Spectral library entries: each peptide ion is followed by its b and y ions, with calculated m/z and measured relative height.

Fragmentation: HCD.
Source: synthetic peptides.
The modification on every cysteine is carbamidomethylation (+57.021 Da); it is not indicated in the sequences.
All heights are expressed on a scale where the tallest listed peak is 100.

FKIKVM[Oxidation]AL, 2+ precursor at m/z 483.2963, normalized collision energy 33
132.102=24.00 y1
203.139=21.00 y2
276.171=37.99 b2
350.174=18.99 y3
382.230=6.00 b6^2+
389.255=14.00 b3
409.762=23.00 y7^2+
417.749=9.00 b7^2+
449.243=13.00 y4
577.338=35.01 y5
616.418=5.00 b5
690.422=100.00 y6
763.453=8.00 b6
818.517=20.00 y7
834.491=8.00 b7

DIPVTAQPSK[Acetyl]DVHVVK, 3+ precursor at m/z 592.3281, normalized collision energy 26
147.113=6.00 y1
229.118=12.00 b2
246.181=4.00 y2
482.309=4.00 y4
525.801=34.01 y9^2+
589.830=6.00 y10^2+
625.349=6.00 y11^2+
675.872=54.00 y12^2+
696.404=8.00 y6
725.407=14.00 y13^2+
773.933=100.00 y14^2+
866.509=6.00 y7
953.541=4.00 y8
1050.594=41.99 y9
1178.653=4.00 y10
1249.690=4.00 y11
1350.738=4.00 y12

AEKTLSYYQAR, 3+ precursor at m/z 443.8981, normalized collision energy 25
175.119=7.00 y1
187.611=1.00 y3^2+
201.087=7.00 b2
246.156=21.00 y2
269.143=16.00 y4^2+
315.676=2.00 b6^2+
329.182=2.00 b3
350.674=6.00 y5^2+
374.215=73.00 y3
397.208=1.00 b7^2+
430.230=3.00 b4
537.278=100.00 y4
543.314=6.00 b5
565.304=18.01 y9^2+
629.825=6.00 y10^2+
630.346=23.00 b6
700.341=26.00 y5
787.373=9.00 y6
793.409=18.01 b7
900.457=3.00 y7
956.472=2.00 b8
1001.505=3.00 y8

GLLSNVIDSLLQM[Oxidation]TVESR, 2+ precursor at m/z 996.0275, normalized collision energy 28
175.119=15.38 y1
262.151=30.76 y2
391.194=61.52 y3
490.262=15.38 y4
584.340=61.52 b6
591.310=38.45 y5
697.424=30.76 b7
738.345=46.14 y6
812.451=7.69 b8
866.404=76.90 y7
899.483=7.69 b9
910.975=7.69 y16^2+
979.488=92.29 y8
1092.572=23.07 y9
1179.604=46.14 y10
1294.631=92.29 y11
1407.715=100.00 y12

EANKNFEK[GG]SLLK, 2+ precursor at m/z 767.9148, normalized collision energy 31
147.113=39.99 y1
260.197=40.99 y2
315.130=11.00 b3
373.281=16.00 y3
460.313=34.01 y4
557.268=11.00 b5
610.854=26.00 y9^2+
667.875=37.99 y10^2+
694.862=9.00 b11^2+
702.451=24.00 y5
703.394=17.00 y11^2+
704.336=11.00 b6
831.493=26.00 y6
833.379=9.00 b7
978.562=40.99 y7
1092.605=100.00 y8
1220.700=11.00 y9

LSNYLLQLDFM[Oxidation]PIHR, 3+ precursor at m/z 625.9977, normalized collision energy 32
175.119=24.00 y1
201.123=26.00 b2
261.661=4.00 y4^2+
312.178=23.00 y2
315.166=15.00 b3
408.713=7.00 y6^2+
466.226=3.00 y7^2+
478.230=29.00 b4
522.315=100.00 y4
522.768=10.00 y8^2+
586.798=15.00 y9^2+
591.314=18.99 b5
643.340=25.00 y10^2+
669.350=20.00 y5
699.882=14.00 y11^2+
704.398=3.00 b6
781.413=13.00 y12^2+
816.419=37.01 y6
832.456=4.00 b7
838.435=3.00 y13^2+
881.951=8.00 y14^2+
931.445=56.98 y7
1044.530=56.01 y8
1060.567=4.00 b9
1172.588=33.01 y9
1285.672=18.99 y10

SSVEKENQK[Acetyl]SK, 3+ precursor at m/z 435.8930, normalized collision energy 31
147.113=74.02 y1
175.071=58.98 b2
234.145=45.00 y2
404.250=42.99 y3
452.248=85.01 y7^2+
516.770=100.00 y8^2+
532.309=22.00 y4
536.767=8.00 b9^2+
566.304=93.99 y9^2+
609.820=72.02 y10^2+
646.352=54.98 y5
775.394=99.02 y6
903.489=46.00 y7
1032.532=12.00 y8

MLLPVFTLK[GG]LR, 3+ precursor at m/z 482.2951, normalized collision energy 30
175.119=18.99 y1
245.132=72.02 b2
265.674=4.00 y3^2+
288.203=40.99 y2
322.216=14.00 y4^2+
358.216=21.00 b3
372.740=7.00 y5^2+
446.274=5.00 y6^2+
455.269=9.00 b4
530.341=87.01 y3
544.335=87.01 y8^2+
554.337=18.99 b5
600.877=27.00 y9^2+
643.425=64.99 y4
701.405=8.00 b6
744.473=85.01 y5
891.541=100.00 y6
990.609=26.00 y7
1087.662=18.99 y8

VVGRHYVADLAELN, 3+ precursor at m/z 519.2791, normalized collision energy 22
133.061=37.01 y1
246.145=10.00 y2
499.264=7.00 b9^2+
555.806=12.00 b10^2+
591.325=24.00 b11^2+
655.846=100.00 b12^2+
712.389=27.00 b6

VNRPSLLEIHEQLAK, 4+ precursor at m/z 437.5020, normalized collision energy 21
147.113=1.00 y1
277.656=1.00 b5^2+
334.198=2.00 b6^2+
360.873=2.00 y9^3+
363.201=3.00 y6^2+
370.220=1.00 b3
390.740=1.00 b7^2+
419.743=8.00 y7^2+
484.264=7.00 y8^2+
511.963=11.00 y13^3+
540.806=17.00 y9^2+
549.977=100.00 y14^3+
554.305=5.00 b5
588.335=2.00 y5
597.348=2.00 y10^2+
640.864=2.00 y11^2+
667.389=4.00 b6
708.883=2.00 b12^2+
725.394=2.00 y6